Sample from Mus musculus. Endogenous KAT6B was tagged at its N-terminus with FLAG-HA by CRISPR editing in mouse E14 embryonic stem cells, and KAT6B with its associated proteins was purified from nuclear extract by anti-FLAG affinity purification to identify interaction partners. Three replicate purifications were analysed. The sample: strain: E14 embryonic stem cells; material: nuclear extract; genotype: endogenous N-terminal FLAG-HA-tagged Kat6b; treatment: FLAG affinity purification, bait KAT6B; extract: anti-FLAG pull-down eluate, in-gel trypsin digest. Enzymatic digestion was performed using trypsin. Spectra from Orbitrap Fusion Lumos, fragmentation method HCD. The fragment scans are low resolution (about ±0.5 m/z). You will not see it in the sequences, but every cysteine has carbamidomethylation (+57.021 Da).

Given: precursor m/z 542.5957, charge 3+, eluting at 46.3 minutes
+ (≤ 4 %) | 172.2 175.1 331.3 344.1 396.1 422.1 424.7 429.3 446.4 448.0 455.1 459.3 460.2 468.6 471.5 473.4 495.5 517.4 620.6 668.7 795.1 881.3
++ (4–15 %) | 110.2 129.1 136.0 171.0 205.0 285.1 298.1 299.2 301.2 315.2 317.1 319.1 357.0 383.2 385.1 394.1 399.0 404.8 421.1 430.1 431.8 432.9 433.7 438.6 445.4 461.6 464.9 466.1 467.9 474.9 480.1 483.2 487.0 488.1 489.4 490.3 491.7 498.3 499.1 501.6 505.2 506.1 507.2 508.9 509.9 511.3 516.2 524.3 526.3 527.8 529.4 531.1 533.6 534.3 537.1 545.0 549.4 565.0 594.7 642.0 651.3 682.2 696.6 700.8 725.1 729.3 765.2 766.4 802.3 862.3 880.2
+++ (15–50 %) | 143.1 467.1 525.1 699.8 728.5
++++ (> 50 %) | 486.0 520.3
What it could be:
* GLGPNM[Oxidation]SSTPAHEVGR - 99%
Modifications: oxidation on M6; Calculated mass: 1624.7628 Da; Precursor error: +1.5 ppm; Intensity explained: 39%; Bond coverage: 7 of 15; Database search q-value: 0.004; Protein: Peregrin (Brpf1, B2RRD7); Residues: 871-886; Species: Mus musculus; Precursor neutral mass: 1624.765 Da
Matched peaks: 110.2 is H immonium; 143.1 is a2+; 175.1 is y1+; 299.2 is y5++; 331.3 is y3+; 383.2 is y7++; 467.1 is y13+++; 480.1 is b10++ or y14-H2O+++; 486.0 is y14+++; 520.3 is y10++; 699.8 is y13++; 728.5 is y14++